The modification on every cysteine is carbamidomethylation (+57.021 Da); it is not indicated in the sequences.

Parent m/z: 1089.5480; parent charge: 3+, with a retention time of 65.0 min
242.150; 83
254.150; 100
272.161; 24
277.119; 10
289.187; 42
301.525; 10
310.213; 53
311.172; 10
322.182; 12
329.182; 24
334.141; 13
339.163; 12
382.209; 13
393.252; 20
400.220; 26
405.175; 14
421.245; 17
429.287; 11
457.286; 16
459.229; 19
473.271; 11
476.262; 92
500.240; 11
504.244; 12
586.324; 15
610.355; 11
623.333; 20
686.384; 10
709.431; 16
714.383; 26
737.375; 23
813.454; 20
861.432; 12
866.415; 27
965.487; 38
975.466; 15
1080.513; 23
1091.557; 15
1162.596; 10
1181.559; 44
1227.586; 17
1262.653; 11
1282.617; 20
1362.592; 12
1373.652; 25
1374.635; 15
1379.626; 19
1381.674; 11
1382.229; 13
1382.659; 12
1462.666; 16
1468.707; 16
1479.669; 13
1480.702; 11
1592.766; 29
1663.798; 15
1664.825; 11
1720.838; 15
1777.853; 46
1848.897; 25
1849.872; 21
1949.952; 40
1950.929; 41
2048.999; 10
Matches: unidentified
Neutral mass: 3265.622 Da

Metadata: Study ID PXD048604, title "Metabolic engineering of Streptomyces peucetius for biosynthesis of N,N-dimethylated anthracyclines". The sample was prepared from Streptomyces peucetius subsp. caesius. Proteins were proteolysed with trypsin. Instrument used: Q Exactive HF. Fragmentation used: HCD.